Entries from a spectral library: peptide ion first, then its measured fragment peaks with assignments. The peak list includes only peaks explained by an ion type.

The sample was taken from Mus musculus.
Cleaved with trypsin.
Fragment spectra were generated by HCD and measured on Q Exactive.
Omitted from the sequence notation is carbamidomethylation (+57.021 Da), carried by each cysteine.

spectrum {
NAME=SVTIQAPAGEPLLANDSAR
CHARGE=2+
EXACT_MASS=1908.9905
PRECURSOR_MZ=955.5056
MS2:
<peak mz="159.113" i="3"/> a2+
<peak mz="175.121" i="3"/> y1+
<peak mz="187.108" i="5"/> b2+
<peak mz="242.150" i="6"/> internal IQ
<peak mz="270.145" i="19"/> b3-H2O+
<peak mz="288.156" i="17"/> b3+
<peak mz="333.188" i="8"/> y3+
<peak mz="343.199" i="7"/> internal TIQ
<peak mz="355.160" i="5"/> internal PAGE
<peak mz="383.229" i="7"/> b4-H2O+
<peak mz="582.324" i="4"/> b6-H2O+
<peak mz="633.302" i="7"/> y6+
<peak mz="1142.581" i="13"/> y11+
<peak mz="1310.675" i="100"/> y13+
<peak mz="1381.702" i="18"/> y14+
<peak mz="1492.746" i="6"/> y15-NH3+
<peak mz="1509.781" i="9"/> y15+
}
Conf.: firm, 99%